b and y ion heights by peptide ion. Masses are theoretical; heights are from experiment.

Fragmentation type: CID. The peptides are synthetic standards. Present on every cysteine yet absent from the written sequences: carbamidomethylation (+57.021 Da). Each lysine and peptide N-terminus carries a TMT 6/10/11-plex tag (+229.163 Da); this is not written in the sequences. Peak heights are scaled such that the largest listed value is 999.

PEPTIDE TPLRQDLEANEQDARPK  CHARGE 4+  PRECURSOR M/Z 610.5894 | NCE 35
237.168	20	y2(2+)
315.218	10	y3(2+)
331.218	30	b1
349.232	30	b4(2+)
350.737	999	y4(2+)
376.276	30	y1
472.280	110	y6(2+)
473.328	230	y2
527.316	20	b7(2+)
536.801	10	y7(2+)
541.355	30	b3
591.838	50	b8(2+)
593.823	20	y8(2+)
627.356	10	b9(2+)
629.430	100	y3
684.378	50	b10(2+)
700.467	10	y4
703.713	50	y16(3+)
750.404	200	y11(2+)
807.918	10	y12(2+)
812.928	30	b12(2+)
870.442	430	b13(2+)
940.541	10	b6

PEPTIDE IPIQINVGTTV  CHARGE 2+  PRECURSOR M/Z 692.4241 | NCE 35
219.134	71	y2
343.254	714	b1
377.203	143	y4
476.271	285	y5
553.391	143	b3
590.314	428	y6
681.450	143	b4
794.534	642	b5
831.457	143	y8
908.577	500	b6
1007.645	999	b7
1041.594	999	y10
1064.667	143	b8
1165.714	357	b9

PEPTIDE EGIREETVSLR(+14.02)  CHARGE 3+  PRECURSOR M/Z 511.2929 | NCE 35
189.135	400	y1
302.219	80	y2
343.213	519	b4(2+)
359.213	260	b1
389.251	450	y3
407.735	210	b5(2+)
416.234	270	b2
424.230	20	y7(2+)
472.256	839	b6(2+)
488.319	430	y4
502.280	120	y8(2+)
522.780	170	b7(2+)
529.318	390	b3
558.822	150	y9(2+)
572.314	320	b8(2+)
587.333	849	y10(2+)
589.367	809	y5
615.830	949	b9(2+)
672.372	999	b10(2+)
718.409	300	y6
847.452	340	y7
943.505	10	b6
1230.653	40	b9

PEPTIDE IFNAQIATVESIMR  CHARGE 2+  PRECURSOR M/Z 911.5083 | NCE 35
343.254	391	b1
490.323	304	b2
506.276	565	y4
604.366	478	b3
635.318	391	y5
675.403	391	b4
734.387	130	y6
740.385	87	y13(2+)
803.461	956	b5
835.434	261	y7
916.545	348	b6
987.582	348	b7
1019.555	478	y9
1088.630	217	b8
1147.614	391	y10
1187.699	87	b9
1218.651	391	y11
1316.741	391	b10
1332.694	478	y12
1403.773	87	b11
1479.762	999	y13
1647.898	261	b13

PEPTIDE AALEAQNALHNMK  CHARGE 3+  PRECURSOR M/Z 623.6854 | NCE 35
301.207	36	b1
311.183	12	y3(2+)
372.244	60	b2
376.276	578	y1
379.713	650	y4(2+)
436.255	169	y5(2+)
471.773	84	y6(2+)
485.328	96	b3
507.316	602	y2
528.795	120	y7(2+)
592.824	60	y8(2+)
681.870	578	b11(2+)
685.408	217	b5
692.864	36	y10(2+)
747.390	205	b12(2+)
749.406	60	y11(2+)
758.418	999	y4
784.924	120	y12(2+)
813.467	241	b6
871.502	193	y5
927.510	132	b7
942.539	60	y6
998.547	337	b8
1056.582	24	y7
1111.631	566	b9

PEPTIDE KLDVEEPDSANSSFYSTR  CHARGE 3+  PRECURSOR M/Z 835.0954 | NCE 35
276.167	10	y2
294.218	40	b1(2+)
337.169	10	y5(2+)
350.760	40	b2(2+)
363.199	20	y3
408.273	999	b3(2+)
457.807	90	b4(2+)
522.329	490	b5(2+)
526.262	60	y4
560.257	20	y10(2+)
586.850	719	b6(2+)
587.428	270	b1
617.770	20	y11(2+)
635.376	60	b7(2+)
666.297	150	y12(2+)
673.330	40	y5
692.890	639	b8(2+)
700.512	20	b2
730.818	10	y13(2+)
736.406	100	b9(2+)
760.362	160	y6
771.924	180	b10(2+)
795.339	20	y14(2+)
815.539	140	b3
828.946	70	b11(2+)
847.394	110	y7
872.462	70	b12(2+)
902.387	10	y16(2+)
914.608	60	b4
915.978	40	b13(2+)
961.437	190	y8
989.512	30	b14(2+)
1032.474	90	y9
1043.650	110	b5
1071.044	80	b15(2+)
1114.560	20	b16(2+)
1119.506	430	y10
1165.084	50	b17(2+)
1172.693	300	b6
1234.533	70	y11
1331.586	500	y12
1460.629	80	y13
1589.671	30	y14
1688.740	180	y15

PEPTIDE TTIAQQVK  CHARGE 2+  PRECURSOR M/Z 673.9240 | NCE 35
331.218	210	b1
376.276	739	y1
401.753	10	y5(2+)
432.266	330	b2
458.295	90	y6(2+)
475.344	420	y2
508.819	10	y7(2+)
545.350	500	b3
603.403	340	y3
616.387	480	b4
731.461	430	y4
744.445	330	b5
802.498	999	y5
872.504	519	b6
915.582	320	y6
971.572	549	b7
1016.630	559	y7